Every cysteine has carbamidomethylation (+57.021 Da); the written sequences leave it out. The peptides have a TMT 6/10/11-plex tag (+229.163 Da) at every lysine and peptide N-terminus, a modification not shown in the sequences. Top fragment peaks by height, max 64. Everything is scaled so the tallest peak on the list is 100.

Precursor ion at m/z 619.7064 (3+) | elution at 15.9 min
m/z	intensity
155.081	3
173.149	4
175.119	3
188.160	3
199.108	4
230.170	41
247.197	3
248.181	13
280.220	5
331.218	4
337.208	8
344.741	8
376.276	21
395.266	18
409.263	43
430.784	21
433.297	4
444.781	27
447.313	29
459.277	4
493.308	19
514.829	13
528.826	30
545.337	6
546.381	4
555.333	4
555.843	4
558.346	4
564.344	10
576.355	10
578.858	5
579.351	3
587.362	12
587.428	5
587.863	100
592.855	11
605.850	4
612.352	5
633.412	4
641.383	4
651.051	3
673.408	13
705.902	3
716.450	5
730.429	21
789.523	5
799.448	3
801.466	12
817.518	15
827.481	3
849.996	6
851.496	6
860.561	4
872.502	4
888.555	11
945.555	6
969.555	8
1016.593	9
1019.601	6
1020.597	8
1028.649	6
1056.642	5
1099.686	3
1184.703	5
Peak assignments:
m/z 376.276: y1 +K
m/z 447.313: y2 +A
m/z 576.355: y3 +E
m/z 673.408: y4 +P
m/z 337.208: y4(2+)
m/z 730.429: y5 +G
m/z 801.466: y6 +A
m/z 872.502: y7 +A
m/z 969.555: y8 +P
m/z 587.428: b1 +K
m/z 344.741: b2(2+) +T
m/z 817.518: b3 +E
m/z 409.263: b3(2+)
m/z 888.555: b4 +A
m/z 444.781: b4(2+)
m/z 493.308: b5(2+) +P
m/z 1056.642: b6 +A
m/z 528.826: b6(2+)
m/z 564.344: b7(2+) +A
m/z 1184.703: b8 +G
m/z 592.855: b8(2+)
m/z 641.383: b9(2+) +P
m/z 705.902: b10(2+) +E
m/z 558.346: y3-18
m/z 555.333: b7-18(2+)
m/z 789.523: a3
m/z 860.561: a4
m/z 1028.649: a6
m/z 155.081: internal GP
m/z 230.170: tag ion
Candidates: {"KTEAPAAGPEAK": "secure"}
Modified residues: only the fixed ones; Chemical formula: C74[13C]12H144N17[15N]3O24; Cleavages seen: 11 of 11; Protein: Brain acid soluble protein 1 (Basp1, Q05175); Organism: Rattus norvegicus; Measured neutral mass: 1856.097 Da; Order not fixed by the main ion series: none

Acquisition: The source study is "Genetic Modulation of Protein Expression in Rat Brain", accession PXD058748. Organism(s): Rattus norvegicus. Experimental condition: material: whole brain. Enzymatic digestion was performed using trypsin. Instrument = Orbitrap Fusion; fragmentation = HCD.